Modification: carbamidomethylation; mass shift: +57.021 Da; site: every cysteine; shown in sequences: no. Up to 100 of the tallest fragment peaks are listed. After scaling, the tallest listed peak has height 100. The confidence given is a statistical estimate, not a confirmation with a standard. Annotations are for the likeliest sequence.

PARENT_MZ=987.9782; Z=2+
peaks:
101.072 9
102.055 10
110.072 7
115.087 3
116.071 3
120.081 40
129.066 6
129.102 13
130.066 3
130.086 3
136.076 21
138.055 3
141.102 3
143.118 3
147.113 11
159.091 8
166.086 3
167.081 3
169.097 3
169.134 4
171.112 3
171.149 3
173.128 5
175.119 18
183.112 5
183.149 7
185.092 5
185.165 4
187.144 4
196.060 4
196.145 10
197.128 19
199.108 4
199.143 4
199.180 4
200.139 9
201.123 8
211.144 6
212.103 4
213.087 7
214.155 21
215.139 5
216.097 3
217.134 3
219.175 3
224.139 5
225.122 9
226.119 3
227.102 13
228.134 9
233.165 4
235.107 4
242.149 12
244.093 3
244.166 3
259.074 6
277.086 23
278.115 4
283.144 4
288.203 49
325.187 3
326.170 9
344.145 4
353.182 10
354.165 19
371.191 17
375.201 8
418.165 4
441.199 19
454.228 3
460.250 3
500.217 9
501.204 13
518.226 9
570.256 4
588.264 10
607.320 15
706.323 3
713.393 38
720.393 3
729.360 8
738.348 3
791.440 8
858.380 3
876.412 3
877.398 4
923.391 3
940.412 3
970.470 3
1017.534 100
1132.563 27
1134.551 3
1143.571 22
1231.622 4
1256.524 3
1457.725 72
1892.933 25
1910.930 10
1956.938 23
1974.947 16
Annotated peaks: 175.119 y1, 288.203 y2, 460.250 y4, 607.320 y5, 720.393 y6, 791.440 y7, 1017.534 y9, 1132.563 y10, 1231.622 y11, 1457.725 y13, 729.360 y13^2, 242.149 b2, 371.191 b3, 518.226 b4, 224.139 b2-H2O, 225.122 b2-NH3, 353.182 b3-H2O, 354.165 b3-NH3, 454.228 b4-CH4SO, 500.217 b4-H2O, 501.204 b4-NH3, 940.412 b8-H2O, 101.072 a1, 214.155 a2, 1974.947 precursor, 185.092 int DP-CO, 199.108 int PE-CO, 213.087 int DP, 227.102 int PE, 259.074 int EM(+15.99)-H2O, 277.086 int EM(+15.99), 326.170 int PEV, 344.145 int EVD, 441.199 int PEVD, 102.055 E immonium, 120.081 F immonium
Sequence: QIEM(+15.99)PEVDPEAIFGDLR, probability 99%
Mods: oxidation on M4
Molecular formula: C86H135N21O30S
Theoretical neutral mass: 1973.9404 Da
Explained intensity: 59%
Organism: Danio rerio
Order not shown by the fragments: Q1-I2, P5-E6, P9-E10, G14-D15

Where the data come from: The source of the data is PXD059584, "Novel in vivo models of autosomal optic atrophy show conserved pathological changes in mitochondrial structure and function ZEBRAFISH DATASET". Species: Danio rerio. Recorded for this sample: material: larval heads. The digest was prepared with trypsin. The experiment used Q Exactive as its mass spectrometer. Where isotope peaks gave a fragment's charge, it was converted to its singly charged m/z.